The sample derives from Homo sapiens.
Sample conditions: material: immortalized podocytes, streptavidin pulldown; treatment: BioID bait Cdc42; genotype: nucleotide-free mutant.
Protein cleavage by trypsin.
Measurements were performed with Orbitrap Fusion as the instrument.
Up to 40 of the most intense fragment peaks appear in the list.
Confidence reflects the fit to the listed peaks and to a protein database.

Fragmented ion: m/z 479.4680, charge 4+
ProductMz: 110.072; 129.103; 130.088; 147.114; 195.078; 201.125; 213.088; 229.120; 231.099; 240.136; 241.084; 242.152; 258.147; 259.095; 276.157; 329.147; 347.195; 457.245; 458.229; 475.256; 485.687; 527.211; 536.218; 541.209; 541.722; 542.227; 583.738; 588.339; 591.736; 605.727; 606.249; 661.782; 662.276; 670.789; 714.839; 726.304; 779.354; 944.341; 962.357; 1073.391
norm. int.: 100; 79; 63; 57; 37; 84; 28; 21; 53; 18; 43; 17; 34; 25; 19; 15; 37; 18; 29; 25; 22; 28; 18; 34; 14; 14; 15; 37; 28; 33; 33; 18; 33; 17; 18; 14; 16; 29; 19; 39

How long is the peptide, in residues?
A total of 15 residues.

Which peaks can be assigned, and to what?
147.114 y1 +K, 276.157 y2 +E, 347.195 y3 +A, 475.256 y4 +Q, 588.339 y5 +L, 714.839 y11 2+, 779.354 y12 2+ +E, 229.120 b2 +VE, 129.103 y1-H2O, 130.088 y1-NH3, 258.147 y2-H2O, 457.245 y4-H2O, 458.229 y4-NH3, 201.125 a2, 231.099 int(EE-CO), 241.084 int(EE-H2O), 242.152 int(LQ), 259.095 int(EE), 329.147 int(QAE), 110.072 imm(H)

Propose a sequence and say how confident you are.
VEEEEERC[+58.0055]QHLQAEK (99%)

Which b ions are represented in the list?
b2.

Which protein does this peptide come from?
Myosin-9 (MYH9, P35579), residues 924 to 938.

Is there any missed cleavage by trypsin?
Missed sites: 1, after R7.

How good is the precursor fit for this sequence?
With a calculated m/z of 479.4679, the error comes to +0.2 ppm.